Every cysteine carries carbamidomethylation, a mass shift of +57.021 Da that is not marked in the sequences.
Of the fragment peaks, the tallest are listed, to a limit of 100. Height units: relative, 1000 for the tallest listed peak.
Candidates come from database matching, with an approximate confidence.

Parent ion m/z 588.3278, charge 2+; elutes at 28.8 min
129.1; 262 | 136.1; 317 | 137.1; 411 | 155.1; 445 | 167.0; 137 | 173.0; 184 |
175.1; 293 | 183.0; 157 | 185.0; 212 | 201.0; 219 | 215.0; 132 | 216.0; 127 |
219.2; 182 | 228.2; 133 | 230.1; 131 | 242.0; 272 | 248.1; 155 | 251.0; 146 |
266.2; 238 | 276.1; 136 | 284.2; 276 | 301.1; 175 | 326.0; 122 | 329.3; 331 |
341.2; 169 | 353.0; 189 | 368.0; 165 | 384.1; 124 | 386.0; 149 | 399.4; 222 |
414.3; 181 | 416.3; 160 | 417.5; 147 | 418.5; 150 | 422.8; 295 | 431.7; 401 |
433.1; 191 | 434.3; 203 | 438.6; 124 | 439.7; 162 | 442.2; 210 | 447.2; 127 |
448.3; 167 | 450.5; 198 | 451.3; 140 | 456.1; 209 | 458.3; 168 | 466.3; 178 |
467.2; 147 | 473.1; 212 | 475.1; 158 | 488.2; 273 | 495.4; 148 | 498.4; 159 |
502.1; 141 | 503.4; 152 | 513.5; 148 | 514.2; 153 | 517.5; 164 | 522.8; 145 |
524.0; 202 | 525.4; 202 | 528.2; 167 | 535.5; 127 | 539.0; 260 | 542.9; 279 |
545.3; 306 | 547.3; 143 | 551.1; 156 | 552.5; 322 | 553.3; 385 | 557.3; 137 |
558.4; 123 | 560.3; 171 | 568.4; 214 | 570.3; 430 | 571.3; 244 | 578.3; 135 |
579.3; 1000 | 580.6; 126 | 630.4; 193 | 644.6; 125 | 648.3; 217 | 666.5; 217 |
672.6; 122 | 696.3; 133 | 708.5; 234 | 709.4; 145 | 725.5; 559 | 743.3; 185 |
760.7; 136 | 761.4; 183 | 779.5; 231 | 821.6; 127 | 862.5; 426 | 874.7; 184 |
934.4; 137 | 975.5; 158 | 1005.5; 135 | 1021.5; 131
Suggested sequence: EAIHSQLLEK(+8.01) 99%
PTMs: a heavy SILAC label on K10
Calculated mass: 1174.6437 Da
Share of listed intensity explained: 26%
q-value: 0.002
From protein: Prefoldin subunit 1 (PFDN1, O60925)
Position in protein: 74-83
Order not fixed by the main ion series: E1-A2, S5-L7
Explained peaks: 137.1 is y1-18 | 155.1 is y1 | 173.0 is a2 | 183.0 is b2-18 | 201.0 is b2 | 266.2 is y2-18 | 284.2 is y2 | 431.7 is y7(2+) | 433.1 is b4-18 | 579.3 is parent-18(2+) | 648.3 is b6-18 | 725.5 is y6 | 761.4 is b7-18 | 779.5 is b7 | 862.5 is y7 | 975.5 is y8 | 1021.5 is b9

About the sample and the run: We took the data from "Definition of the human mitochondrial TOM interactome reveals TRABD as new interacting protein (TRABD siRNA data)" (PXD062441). This one is from Homo sapiens. SILAC-labelled HEK293 Flp-In T-REx cells, siRNA knockdown for 72 h, equal lysate amounts mixed, urea lysis, reduction/alkylation, tryptic in-solution digestion; Vanquish Neo UHPLC coupled to Orbitrap Ascend Tribrid. Conditions of this sample: strain: HEK293 Flp-In T-REx; material: whole cell lysate; medium: SILAC DMEM high glucose with 10% dialyzed FBS; time: 72 h after siRNA transfection; silac mix: TRABD siRNA versus non-targeting siRNA. The digest was prepared with trypsin. Recorded with HCD fragmentation (instrument: Orbitrap Ascend). Fragment tolerance: 0.5 m/z.